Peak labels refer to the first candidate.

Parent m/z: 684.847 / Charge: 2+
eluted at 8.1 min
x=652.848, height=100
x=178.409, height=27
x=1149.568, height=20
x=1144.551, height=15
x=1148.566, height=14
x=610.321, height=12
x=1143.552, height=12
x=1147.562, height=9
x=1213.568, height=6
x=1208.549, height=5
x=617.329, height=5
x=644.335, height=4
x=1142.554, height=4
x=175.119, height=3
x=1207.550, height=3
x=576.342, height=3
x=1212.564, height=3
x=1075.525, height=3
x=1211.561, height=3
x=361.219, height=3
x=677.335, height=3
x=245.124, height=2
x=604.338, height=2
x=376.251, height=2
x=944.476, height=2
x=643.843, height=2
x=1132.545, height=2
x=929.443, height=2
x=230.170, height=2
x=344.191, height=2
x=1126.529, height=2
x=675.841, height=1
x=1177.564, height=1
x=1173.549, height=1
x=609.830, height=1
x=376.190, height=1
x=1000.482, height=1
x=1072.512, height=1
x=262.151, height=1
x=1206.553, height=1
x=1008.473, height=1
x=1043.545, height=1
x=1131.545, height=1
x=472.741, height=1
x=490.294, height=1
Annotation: {"y1": 175.119, "y2": 262.151, "y3": 361.219, "b1": 376.251, "b2": 490.294, "b3": 604.338, "b6": 1008.473, "y2-17": 245.124, "y3-17": 344.191, "y8-64": 929.443, "b6-64": 944.476, "b7-64": 1043.545, "a3": 576.342, "p-64^2": 652.848, "p-18^2": 675.841}
Peptide candidates:
1. (+304.21)-ANNM(+15.99)QEVSR (0.90)
Modified residues: a TMTpro tag on the N-terminus and oxidation on M4; Chemical formula: C48[13C]7H94N16[15N]2O20S; Calculated monoisotopic mass: 1367.6788 Da; Matched intensity: 44%; Taxon: Homo sapiens; Residues the ladder does not order: M4-E6

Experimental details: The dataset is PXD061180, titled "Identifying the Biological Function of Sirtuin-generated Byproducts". The material is from Homo sapiens. The sample: strain: HCT116; material: cell lysate; extract: soluble fraction after 48-58 °C heat gradient; multiplexed treatments: water control, O-acetyl-ADP-ribose, ADP-ribose, nicotinamide, NAD, AMP (1 mM each). Proteolysis was carried out with trypsin. Instrument = Orbitrap Fusion Lumos; fragmentation = HCD.